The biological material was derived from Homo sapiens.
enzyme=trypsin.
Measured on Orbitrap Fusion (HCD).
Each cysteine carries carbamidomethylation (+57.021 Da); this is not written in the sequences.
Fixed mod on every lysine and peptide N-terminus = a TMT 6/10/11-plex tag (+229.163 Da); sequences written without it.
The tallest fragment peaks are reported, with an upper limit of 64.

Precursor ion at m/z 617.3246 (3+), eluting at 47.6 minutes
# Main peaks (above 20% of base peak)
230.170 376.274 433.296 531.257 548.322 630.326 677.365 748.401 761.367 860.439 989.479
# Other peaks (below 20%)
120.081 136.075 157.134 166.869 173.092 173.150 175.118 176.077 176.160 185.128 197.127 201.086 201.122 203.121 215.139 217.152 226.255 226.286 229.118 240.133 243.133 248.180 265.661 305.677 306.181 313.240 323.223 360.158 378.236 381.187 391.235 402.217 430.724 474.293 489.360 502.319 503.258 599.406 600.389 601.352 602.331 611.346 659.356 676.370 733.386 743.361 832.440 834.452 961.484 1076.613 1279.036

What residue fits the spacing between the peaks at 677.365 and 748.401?
Observed 71.036, residue mass 71.037, matched to alanine (A).

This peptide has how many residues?
13 residues long.

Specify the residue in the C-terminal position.
Lysine (K)

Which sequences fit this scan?
1. GDEVMVELAEN[Deamidated]GK, probability 0.99

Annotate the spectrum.
* 157.134 = internal LA-CO
* 173.092 = internal AE-CO
* 185.128 = internal LA
* 201.086 = internal AE
* 201.122 = internal EV-CO
* 215.139 = internal EL-CO
* 217.152 = y_2^2
* 229.118 = internal EV
* 230.170 = tag ion
* 243.133 = internal EL
* 360.158 = internal EVM
* 376.274 = y_1
* 402.217 = b_2
* 433.296 = y_2
* 531.257 = b_3
* 548.322 = y_3
* 602.331 = a_4
* 630.326 = b_4
* 659.356 = y_4-H2O
* 677.365 = y_4
* 743.361 = b_5-H2O
* 748.401 = y_5
* 761.367 = b_5
* 832.440 = a_6
* 860.439 = b_6
* 961.484 = a_7
* 989.479 = b_7